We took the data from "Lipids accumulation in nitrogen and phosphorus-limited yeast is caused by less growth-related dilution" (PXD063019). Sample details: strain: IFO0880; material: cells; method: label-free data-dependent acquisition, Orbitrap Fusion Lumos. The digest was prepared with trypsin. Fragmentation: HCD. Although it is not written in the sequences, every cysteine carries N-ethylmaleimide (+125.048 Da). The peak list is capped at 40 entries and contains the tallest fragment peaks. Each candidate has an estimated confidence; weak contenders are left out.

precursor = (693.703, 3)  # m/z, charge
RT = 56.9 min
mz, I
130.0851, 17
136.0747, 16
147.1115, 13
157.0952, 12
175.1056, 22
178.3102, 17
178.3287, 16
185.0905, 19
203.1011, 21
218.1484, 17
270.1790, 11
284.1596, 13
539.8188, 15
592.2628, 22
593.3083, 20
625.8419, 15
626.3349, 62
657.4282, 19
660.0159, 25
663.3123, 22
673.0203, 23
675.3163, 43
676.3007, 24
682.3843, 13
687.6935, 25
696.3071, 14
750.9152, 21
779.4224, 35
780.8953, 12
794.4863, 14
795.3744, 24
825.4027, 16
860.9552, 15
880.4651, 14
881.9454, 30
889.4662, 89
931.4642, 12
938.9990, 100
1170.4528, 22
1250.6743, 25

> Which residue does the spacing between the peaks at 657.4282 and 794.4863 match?
Between the peaks lies a gap of 137.0581, matching histidine (H), for which the residue mass is 137.0589.

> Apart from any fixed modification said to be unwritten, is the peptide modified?
Modifications to report: none.

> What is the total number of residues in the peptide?
A total of 20 residues.

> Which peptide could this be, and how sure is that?
#1 TTVGYGHIGDGNLHINIVAK | 99%

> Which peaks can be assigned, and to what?
130.0851,y(1)-17
136.0747,immonium Y
147.1115,y(1)
157.0952,VG internal
175.1056,a(2)
185.0905,b(2)-18
203.1011,b(2)
218.1484,y(2)
284.1596,b(3)-18
539.8188,y(10)^2
593.3083,y(17)^3
625.8419,y(12)^2
626.3349,y(18)^3
657.4282,y(6)
660.0159,y(19)^3
682.3843,y(13)^2
687.6935,p-18^3
750.9152,y(14)^2
779.4224,y(15)^2
794.4863,y(7)
825.4027,b(16)^2
860.9552,y(16)^2
880.4651,y(17)-18^2
881.9454,b(17)^2
889.4662,y(17)^2
938.9990,y(18)^2
1250.6743,y(12)